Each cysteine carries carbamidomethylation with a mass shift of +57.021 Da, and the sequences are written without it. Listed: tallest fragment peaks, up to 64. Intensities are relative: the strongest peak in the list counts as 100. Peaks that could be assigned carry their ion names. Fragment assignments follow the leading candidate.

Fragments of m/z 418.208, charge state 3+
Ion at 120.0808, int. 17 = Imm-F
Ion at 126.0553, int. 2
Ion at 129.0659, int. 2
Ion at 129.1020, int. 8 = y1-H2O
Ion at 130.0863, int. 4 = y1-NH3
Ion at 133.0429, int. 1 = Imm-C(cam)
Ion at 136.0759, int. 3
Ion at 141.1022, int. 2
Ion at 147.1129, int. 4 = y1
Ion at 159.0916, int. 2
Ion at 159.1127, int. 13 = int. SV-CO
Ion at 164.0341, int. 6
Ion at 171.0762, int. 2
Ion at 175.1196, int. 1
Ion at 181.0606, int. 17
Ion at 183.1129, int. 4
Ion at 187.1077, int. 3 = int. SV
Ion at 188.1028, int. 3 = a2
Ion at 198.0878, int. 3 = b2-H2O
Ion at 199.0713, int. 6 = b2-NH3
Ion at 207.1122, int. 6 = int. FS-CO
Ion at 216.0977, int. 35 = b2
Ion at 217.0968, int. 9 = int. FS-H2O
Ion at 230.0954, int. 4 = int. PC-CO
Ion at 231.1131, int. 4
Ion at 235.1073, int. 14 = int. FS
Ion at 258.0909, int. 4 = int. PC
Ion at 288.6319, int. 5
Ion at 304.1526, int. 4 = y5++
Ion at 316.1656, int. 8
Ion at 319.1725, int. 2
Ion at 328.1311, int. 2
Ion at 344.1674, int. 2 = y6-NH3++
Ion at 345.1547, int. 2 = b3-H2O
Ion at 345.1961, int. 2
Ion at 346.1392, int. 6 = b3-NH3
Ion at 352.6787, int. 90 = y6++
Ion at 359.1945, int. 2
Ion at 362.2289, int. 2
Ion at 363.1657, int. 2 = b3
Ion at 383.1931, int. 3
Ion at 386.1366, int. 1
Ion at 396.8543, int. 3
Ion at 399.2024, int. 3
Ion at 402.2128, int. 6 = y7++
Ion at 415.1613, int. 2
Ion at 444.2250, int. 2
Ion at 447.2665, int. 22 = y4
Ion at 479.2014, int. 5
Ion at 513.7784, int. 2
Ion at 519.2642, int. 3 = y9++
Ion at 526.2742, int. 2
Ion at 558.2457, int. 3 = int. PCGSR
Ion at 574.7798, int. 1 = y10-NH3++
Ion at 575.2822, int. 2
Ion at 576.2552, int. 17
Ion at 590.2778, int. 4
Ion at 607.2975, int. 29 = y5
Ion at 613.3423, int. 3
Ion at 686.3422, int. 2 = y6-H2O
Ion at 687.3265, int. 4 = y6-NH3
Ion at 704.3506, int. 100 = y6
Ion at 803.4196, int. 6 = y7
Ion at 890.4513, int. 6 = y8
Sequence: SQFSVPCGSRK - 99%
Mods: only the fixed ones | Backbone bonds with an ion: 7 of 10 | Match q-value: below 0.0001 | Protein: von Willebrand factor A domain-containing protein 8 (LOC113501696, A0A7E5WDE9) | Residues: 382-392 | Neutral mass: 1251.602 Da | Order taken from the database: S1-Q2, G8-R10

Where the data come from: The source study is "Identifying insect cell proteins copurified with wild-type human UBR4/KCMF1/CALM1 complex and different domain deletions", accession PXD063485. Source organism: Trichoplusia ni. Experimental condition: strain: High Five cells; material: purified recombinant human UBR4/KCMF1/CALM1 complex with copurified insect proteins; extract: HisTrap affinity and size-exclusion purification. Enzyme: trypsin. Fragmentation by HCD; spectra measured on Orbitrap Exploris 480.